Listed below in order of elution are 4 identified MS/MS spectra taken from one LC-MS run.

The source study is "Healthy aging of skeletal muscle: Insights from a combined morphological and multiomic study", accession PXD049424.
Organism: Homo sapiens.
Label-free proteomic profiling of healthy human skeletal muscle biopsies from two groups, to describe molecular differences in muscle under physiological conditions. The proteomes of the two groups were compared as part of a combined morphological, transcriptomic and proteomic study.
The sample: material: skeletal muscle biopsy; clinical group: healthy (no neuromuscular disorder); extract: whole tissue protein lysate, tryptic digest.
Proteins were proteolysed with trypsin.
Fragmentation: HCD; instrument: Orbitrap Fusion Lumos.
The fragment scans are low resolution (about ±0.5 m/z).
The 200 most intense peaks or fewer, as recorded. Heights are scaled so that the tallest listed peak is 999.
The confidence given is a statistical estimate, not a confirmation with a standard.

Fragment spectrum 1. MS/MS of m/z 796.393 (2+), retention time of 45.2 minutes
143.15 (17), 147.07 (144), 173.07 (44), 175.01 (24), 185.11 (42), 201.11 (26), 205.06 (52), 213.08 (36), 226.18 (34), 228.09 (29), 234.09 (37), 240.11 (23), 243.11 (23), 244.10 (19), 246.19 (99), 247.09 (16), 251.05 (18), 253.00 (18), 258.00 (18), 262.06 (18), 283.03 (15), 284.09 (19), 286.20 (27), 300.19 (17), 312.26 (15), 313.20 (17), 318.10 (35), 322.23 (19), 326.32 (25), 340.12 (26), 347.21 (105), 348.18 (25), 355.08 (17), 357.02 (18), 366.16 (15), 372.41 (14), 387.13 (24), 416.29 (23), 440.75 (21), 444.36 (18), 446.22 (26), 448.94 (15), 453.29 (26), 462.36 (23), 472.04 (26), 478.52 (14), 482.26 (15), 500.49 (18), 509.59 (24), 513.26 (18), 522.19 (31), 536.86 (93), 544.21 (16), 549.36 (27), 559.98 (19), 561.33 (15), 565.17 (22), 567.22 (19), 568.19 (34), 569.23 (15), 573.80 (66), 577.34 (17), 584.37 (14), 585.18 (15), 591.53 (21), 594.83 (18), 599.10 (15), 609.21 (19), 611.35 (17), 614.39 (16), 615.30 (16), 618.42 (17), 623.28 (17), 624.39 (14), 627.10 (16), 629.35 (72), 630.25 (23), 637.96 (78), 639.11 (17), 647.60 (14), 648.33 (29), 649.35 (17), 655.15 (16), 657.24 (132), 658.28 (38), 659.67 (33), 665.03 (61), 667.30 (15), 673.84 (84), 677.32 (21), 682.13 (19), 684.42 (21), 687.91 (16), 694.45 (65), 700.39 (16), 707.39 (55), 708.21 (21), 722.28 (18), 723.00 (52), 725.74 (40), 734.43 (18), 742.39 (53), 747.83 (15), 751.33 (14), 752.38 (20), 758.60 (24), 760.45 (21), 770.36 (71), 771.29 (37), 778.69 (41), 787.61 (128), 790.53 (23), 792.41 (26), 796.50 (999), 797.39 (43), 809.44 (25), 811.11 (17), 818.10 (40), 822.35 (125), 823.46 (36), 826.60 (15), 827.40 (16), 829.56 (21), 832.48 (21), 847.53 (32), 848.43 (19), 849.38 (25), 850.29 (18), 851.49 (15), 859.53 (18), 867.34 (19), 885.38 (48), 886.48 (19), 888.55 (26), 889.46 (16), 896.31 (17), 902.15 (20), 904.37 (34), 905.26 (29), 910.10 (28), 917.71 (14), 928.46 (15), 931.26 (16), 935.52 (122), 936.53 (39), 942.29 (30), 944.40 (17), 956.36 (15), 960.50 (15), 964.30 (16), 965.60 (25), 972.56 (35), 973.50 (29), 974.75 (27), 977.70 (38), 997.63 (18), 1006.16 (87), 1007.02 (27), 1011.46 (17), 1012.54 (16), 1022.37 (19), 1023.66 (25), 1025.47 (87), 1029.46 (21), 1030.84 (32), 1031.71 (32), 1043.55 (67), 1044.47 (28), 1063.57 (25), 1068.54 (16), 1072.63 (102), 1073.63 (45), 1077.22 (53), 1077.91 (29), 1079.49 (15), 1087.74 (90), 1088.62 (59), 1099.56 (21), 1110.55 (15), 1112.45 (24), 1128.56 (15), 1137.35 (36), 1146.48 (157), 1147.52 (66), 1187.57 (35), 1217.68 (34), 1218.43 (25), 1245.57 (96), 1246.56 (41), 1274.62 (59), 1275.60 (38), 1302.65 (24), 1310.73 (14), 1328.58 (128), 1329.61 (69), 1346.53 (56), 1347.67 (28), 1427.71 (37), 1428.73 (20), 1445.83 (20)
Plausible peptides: {"FGISDHIDSACVTVK": "90%"}
Organism: Homo sapiens
Annotation: y1 (147.07), b2 (205.06), y2 (246.19), b3-H2O (300.19), b3 (318.10), y3 (347.21), y4 (446.22), y10++ (536.86), y5 (549.36), b11++ (573.80), y12++ (637.96), b6 (657.24), b6 iso1 (658.28), b13++ (673.84), y13++ (694.45), y7 (707.39), y7 iso1 (708.21), y14++ (723.00), b7-H2O (752.38), b7 (770.36), b7 iso1 (771.29), prec-H2O++ (787.61), y8 (822.35), y8 iso1 (823.46), b8 (885.38), b8 iso1 (886.48), y9 (935.52), y9 iso1 (936.53), b10-H2O (1025.47), b10 (1043.55), b10 iso1 (1044.47), y10 (1072.63), y10 iso1 (1073.63), b11 (1146.48), b11 iso1 (1147.52), y11 (1187.57), b12 (1245.57), b12 iso1 (1246.56), y12 (1274.62), y12 iso1 (1275.60), b13-H2O (1328.58), b13-H2O iso1 (1329.61), b13 (1346.53), b13 iso1 (1347.67)

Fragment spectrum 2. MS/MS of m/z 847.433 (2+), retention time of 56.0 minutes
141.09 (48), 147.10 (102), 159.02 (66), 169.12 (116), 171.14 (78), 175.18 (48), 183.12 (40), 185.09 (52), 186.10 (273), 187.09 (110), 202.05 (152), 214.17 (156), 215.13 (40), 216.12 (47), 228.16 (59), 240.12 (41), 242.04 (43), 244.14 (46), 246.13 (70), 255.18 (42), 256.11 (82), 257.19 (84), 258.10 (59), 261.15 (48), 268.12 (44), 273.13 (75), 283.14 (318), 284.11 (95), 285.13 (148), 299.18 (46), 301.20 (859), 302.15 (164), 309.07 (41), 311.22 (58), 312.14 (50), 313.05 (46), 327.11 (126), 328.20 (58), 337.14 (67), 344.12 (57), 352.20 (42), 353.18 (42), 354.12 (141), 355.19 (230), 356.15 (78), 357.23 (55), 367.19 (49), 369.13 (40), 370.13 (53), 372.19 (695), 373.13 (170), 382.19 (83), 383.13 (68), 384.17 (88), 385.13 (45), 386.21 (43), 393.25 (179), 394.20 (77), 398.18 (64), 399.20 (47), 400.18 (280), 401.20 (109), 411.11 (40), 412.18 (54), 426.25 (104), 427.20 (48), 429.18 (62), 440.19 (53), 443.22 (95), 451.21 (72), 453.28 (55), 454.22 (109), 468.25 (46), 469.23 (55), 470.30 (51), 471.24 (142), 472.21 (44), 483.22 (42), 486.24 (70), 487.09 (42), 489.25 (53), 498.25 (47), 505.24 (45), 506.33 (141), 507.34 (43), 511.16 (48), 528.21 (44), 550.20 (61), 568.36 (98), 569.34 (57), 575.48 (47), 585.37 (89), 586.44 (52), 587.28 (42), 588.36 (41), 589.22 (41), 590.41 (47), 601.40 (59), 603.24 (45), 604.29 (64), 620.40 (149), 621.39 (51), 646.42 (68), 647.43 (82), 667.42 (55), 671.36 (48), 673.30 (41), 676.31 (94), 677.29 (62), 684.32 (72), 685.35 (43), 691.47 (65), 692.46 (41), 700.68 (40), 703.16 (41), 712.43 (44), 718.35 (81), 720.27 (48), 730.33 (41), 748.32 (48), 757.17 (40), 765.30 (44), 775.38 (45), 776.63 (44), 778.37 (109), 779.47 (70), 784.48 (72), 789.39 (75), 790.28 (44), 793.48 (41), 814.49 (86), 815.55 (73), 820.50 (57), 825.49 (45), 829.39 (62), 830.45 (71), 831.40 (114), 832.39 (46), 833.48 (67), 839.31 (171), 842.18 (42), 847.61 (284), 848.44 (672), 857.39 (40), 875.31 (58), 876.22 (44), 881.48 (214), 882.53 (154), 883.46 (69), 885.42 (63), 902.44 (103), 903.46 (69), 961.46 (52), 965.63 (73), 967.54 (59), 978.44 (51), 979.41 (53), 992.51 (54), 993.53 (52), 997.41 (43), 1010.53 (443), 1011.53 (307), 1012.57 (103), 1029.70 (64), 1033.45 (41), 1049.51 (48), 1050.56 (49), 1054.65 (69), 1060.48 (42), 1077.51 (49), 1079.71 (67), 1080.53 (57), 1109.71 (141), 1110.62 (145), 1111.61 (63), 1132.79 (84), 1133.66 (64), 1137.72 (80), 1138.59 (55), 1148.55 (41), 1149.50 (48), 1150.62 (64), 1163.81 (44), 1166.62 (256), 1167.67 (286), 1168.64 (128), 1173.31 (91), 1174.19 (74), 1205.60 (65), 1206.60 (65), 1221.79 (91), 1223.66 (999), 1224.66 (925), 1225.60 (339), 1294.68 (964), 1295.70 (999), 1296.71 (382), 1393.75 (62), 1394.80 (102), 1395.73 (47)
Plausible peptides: {"VSNVAGGVECSANLFVK": "90%"}
Organism: Homo sapiens
Annotation: y1 (147.10), b2-H2O (169.12), y2-H2O (228.16), y2 (246.13), b3-H2O (283.14), b3 (301.20), a4 (372.19), b4-H2O (382.19), y3 (393.25), b4 (400.18), a5 (443.22), b5-H2O (453.28), b5-NH3 (454.22), b5 (471.24), b5 iso1 (472.21), y4 (506.33), y4 iso1 (507.34), b7-NH3 (568.36), b7 (585.37), y5 (620.40), y5 iso1 (621.39), b8-NH3 (667.42), b8 (684.32), y6 (691.47), y7 (778.37), y7 iso1 (779.47), y8 (881.48), y8 iso1 (882.53), y9-H2O (992.51), y9 (1010.53), y9 iso1 (1011.53), y10 (1109.71), y11 (1166.62), y12-H2O (1205.60), y12-NH3 (1206.60), y12 (1223.66), y12 iso1 (1224.66), y13 (1294.68), y14 (1393.75)

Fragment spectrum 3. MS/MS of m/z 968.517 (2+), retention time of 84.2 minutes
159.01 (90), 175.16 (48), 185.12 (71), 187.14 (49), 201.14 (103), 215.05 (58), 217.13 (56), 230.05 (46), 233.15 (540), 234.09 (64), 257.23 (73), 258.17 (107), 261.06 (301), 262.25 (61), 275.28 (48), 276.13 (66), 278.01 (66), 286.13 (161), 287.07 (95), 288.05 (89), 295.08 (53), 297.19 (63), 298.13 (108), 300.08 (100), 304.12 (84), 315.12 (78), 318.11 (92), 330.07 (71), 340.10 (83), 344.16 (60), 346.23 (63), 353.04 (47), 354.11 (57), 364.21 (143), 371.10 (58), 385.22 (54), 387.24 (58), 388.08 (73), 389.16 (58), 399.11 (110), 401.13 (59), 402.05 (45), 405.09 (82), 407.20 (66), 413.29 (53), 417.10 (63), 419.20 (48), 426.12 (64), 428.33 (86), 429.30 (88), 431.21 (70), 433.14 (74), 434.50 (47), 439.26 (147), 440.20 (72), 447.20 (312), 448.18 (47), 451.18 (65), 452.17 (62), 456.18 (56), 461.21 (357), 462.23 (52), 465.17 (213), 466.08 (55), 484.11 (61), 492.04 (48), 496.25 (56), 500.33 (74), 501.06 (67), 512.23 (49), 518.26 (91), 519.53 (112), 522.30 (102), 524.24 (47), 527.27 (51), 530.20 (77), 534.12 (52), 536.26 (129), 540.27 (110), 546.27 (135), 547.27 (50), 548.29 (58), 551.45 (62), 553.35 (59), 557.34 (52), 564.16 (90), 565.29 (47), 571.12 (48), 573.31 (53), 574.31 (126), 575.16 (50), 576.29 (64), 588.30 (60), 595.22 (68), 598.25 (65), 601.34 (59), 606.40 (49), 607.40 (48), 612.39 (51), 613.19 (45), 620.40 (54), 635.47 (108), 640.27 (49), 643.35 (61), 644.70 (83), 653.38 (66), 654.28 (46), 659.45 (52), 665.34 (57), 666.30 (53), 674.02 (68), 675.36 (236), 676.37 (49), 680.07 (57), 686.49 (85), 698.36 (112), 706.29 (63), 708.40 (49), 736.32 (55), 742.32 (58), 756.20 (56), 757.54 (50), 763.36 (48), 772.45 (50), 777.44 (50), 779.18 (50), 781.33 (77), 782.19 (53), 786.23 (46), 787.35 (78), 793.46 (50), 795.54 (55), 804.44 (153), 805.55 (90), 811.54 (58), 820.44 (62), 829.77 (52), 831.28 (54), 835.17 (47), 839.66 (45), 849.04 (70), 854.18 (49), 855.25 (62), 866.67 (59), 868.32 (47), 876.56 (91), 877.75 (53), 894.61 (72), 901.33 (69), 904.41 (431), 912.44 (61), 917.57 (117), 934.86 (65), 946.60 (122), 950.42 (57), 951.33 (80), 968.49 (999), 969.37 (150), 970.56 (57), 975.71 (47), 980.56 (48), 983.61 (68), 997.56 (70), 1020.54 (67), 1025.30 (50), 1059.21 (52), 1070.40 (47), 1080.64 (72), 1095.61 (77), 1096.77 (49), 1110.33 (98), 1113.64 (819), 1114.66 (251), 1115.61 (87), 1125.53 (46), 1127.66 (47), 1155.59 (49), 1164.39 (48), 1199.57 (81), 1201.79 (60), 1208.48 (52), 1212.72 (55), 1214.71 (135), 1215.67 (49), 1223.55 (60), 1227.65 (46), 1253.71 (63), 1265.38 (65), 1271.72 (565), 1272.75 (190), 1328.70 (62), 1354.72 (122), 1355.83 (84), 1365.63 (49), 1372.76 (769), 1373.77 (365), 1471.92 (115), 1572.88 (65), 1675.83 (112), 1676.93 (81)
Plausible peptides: {"FICTVTGTPVIETIWQK": "90%"}
Organism: Homo sapiens
Annotation: immonium W (159.01), a2 (233.15), y2-H2O (257.23), y2-NH3 (258.17), b2 (261.06), y2 (275.28), b3-H2O (346.23), b3 (364.21), b4-H2O (447.20), b4-H2O iso1 (448.18), y3 (461.21), y3 iso1 (462.23), b4 (465.17), b4 iso1 (466.08), a5 (536.26), b5-H2O (546.27), b5-H2O iso1 (547.27), b5 (564.16), y4 (574.31), y4 iso1 (575.16), b6 (665.34), y5 (675.36), y5 iso1 (676.37), y6 (804.44), y6 iso1 (805.55), y7 (917.57), y9-H2O (1095.61), y9-H2O iso1 (1096.77), y9 (1113.64), y9 iso1 (1114.66), y10 (1214.71), y10 iso1 (1215.67), y11-H2O (1253.71), y11 (1271.72), y11 iso1 (1272.75), y12-H2O (1354.72), y12-H2O iso1 (1355.83), y12 (1372.76), y12 iso1 (1373.77), y13 (1471.92), y14 (1572.88), y15 (1675.83), y15 iso1 (1676.93)

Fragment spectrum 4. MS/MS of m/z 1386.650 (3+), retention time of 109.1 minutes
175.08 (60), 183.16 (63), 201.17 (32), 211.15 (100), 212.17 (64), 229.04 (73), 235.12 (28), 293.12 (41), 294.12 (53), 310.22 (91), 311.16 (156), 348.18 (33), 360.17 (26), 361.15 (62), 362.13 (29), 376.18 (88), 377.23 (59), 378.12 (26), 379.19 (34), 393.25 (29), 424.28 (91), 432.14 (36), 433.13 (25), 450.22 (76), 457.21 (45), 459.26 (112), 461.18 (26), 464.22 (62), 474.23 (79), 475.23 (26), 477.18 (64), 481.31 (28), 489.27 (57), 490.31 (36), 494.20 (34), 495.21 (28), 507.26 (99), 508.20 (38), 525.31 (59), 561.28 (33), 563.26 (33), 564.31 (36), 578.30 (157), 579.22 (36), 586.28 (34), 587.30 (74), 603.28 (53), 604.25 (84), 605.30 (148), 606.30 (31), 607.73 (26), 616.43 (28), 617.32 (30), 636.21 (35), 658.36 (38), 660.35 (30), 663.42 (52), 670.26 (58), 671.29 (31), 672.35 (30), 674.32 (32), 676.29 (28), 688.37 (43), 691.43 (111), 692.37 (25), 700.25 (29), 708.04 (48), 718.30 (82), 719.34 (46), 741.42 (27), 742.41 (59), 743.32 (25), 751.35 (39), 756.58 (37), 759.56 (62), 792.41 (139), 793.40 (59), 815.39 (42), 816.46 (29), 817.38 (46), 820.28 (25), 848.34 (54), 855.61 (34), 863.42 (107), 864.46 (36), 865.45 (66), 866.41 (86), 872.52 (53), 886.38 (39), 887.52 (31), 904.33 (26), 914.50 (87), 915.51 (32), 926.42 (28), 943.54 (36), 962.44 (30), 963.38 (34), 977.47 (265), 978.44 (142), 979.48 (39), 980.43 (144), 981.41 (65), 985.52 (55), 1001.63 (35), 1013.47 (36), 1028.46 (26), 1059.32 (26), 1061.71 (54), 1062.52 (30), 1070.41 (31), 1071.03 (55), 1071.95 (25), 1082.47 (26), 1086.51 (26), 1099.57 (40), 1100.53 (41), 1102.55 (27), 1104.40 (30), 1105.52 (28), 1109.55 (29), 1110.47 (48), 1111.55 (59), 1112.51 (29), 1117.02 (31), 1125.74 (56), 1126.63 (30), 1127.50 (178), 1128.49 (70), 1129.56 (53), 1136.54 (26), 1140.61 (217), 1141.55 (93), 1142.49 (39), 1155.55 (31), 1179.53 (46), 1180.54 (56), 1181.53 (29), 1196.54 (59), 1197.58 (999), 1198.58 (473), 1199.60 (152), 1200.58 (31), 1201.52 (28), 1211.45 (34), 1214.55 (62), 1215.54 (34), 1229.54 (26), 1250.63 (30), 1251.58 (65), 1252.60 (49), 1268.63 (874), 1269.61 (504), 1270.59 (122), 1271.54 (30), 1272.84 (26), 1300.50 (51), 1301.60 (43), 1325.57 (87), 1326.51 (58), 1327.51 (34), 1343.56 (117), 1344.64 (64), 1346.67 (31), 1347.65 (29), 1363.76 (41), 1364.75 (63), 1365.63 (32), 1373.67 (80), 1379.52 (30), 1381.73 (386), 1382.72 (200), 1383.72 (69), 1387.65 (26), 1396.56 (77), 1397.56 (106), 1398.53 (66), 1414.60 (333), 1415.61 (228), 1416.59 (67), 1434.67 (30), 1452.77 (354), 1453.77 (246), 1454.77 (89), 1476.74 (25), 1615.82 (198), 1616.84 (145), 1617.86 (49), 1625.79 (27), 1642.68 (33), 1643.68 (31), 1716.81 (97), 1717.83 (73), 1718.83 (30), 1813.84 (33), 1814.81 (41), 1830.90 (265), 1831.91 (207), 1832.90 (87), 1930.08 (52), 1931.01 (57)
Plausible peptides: {"NPVYEDFDFSEAPMFTQPLVNTYAIAGYNATLNCSVR": "90%"}
Organism: Homo sapiens
Annotation: y1 (175.08), b3-NH3 (294.12), b3 (311.16), y3 (361.15), b4-NH3 (457.21), y4 (464.22), b4 (474.23), b4 iso1 (475.23), y5 (578.30), y5 iso1 (579.22), b5-NH3 (586.28), b5 (603.28), y6 (691.43), y6 iso1 (692.37), b6 (718.30), b6 iso1 (719.34), y7 (792.41), y7 iso1 (793.40), b7-NH3 (848.34), y8 (863.42), y8 iso1 (864.46), b7 (865.45), b8-H2O (962.44), b8-NH3 (963.38), y9 (977.47), y9 iso1 (978.44), b8 (980.43), b8 iso1 (981.41), b9-NH3 (1110.47), b9 (1127.50), b9 iso1 (1128.49), y10 (1140.61), y10 iso1 (1141.55), b10-H2O (1196.54), y11 (1197.58), y11 iso1 (1198.58), b10 (1214.55), b10 iso1 (1215.54), y12 (1268.63), y12 iso1 (1269.61), b11-H2O (1325.57), b11 (1343.56), y13 (1381.73), y13 iso1 (1382.72), b12-H2O (1396.56), b12-NH3 (1397.56), b12-NH3 iso1 (1398.53), b12 (1414.60), b12 iso1 (1415.61), y14 (1452.77), y14 iso1 (1453.77), y15 (1615.82), y15 iso1 (1616.84), b14 (1642.68), b14 iso1 (1643.68), y16 (1716.81), y16 iso1 (1717.83), y17 (1830.90), y17 iso1 (1831.91)